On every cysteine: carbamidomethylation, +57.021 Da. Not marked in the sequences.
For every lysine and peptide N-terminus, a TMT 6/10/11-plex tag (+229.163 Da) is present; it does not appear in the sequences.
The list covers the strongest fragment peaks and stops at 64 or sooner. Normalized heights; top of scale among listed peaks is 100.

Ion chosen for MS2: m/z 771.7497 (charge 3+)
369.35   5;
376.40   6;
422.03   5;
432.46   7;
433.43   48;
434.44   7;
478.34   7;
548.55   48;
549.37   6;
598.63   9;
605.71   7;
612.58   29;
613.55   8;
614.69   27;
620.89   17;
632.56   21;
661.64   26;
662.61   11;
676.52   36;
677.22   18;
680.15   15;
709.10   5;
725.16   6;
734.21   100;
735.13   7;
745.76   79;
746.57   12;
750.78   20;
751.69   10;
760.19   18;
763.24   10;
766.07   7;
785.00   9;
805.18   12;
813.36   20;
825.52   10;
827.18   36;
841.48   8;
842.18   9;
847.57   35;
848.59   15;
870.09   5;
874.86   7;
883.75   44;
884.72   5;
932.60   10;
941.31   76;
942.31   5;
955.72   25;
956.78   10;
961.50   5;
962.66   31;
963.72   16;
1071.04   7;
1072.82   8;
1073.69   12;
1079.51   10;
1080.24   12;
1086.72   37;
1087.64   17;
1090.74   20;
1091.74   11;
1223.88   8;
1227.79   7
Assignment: SVSELPIMHQDWLN[+0.9840]GK
Confidence in the match: secure, 99%
Other candidates: none in contention
Matched intensity: 77%; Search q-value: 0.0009; Residues the ladder does not order: S1-E4, P6-I7
Assigned peaks: {"734.21": "b11++", "745.76": "b5+", "941.31": "b14++", "548.55": "y3+", "433.43": "y2+", "883.75": "b13++", "1086.72": "b8+", "827.18": "b12++", "676.52": "b10++", "847.57": "y5+", "962.66": "y6+", "612.58": "b9++", "614.69": "y8++", "661.64": "y4+", "955.72": "b7+", "632.56": "b4+", "1090.74": "y7+", "1087.64": "b8+ M+1", "963.72": "y6+ M+1", "848.59": "y5+ M+1", "680.15": "y9++", "746.57": "b5+ M+1", "1073.69": "y7-NH3+", "1091.74": "y7+ M+1", "662.61": "y4+ M+1", "956.78": "b7+ M+1", "785.00": "y11++", "1223.88": "b9+", "841.48": "y12++", "434.44": "y2+ M+1", "1227.79": "y8+", "766.07": "p-H2O+++", "549.37": "y3+ M+1", "376.40": "y1+", "725.16": "b11-H2O++"}

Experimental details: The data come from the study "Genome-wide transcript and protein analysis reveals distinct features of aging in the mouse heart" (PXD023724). The sample was sourced from Mus musculus. Conditions of this sample: strain: Diversity Outbred; material: heart; mixed in run: 10 mice of ages 6, 12 and 18 months, both sexes. The digesting enzyme was trypsin. Spectra from Orbitrap Fusion, fragmentation method CID. Fragment m/z values are accurate only to about 0.5.